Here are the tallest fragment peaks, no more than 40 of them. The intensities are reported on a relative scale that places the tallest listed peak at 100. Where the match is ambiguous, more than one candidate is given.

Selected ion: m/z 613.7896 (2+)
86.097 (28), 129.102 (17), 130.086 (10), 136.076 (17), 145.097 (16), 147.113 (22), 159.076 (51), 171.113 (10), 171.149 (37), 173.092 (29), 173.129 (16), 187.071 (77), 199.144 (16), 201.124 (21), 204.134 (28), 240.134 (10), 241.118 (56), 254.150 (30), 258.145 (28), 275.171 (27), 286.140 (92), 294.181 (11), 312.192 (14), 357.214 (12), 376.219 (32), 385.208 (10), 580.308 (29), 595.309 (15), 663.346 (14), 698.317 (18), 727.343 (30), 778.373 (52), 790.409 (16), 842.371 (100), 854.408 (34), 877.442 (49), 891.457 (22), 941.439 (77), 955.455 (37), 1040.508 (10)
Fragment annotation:
y1-18	129.102
y1-17	130.086
int TA-28	145.097
y1	147.113
a2	159.076
int AV	171.113
int VV-28	171.149
int TA	173.092
b2	187.071
int VV	199.144
y2	204.134
a3	258.145
y3	275.171
b3	286.140
a4	357.214
y4	376.219
b4	385.208
y6	580.308
y7-64	663.346
y7	727.343
y8-64	778.373
y8	842.371
y9-64	877.442
y9	941.439
y10	1040.508
Plausible peptides:
  N(+0.98)AVVDM(+15.99)GFTAGK (confident, 98%)
Theoretical neutral mass: 1225.5649 Da; Error: -0.2 ppm; Intensity explained: 72%; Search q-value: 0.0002; Observed mass: 1225.565 Da

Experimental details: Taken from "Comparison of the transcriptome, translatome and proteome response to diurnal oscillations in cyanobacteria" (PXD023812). Biological source: Synechocystis sp. PCC 6803 substr. GT-I. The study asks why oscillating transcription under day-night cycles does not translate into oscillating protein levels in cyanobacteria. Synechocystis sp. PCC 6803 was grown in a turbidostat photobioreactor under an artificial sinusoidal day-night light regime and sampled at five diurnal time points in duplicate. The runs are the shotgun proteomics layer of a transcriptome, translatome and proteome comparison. Experimental condition: strain: PCC 6803 substrain GT-I; material: cells; medium: BG-11; setting: turbidostat photobioreactor, artificial day-night light regime, 7% CO2. The protease used was trypsin. The spectra come from Q Exactive HF, and fragmentation was by HCD.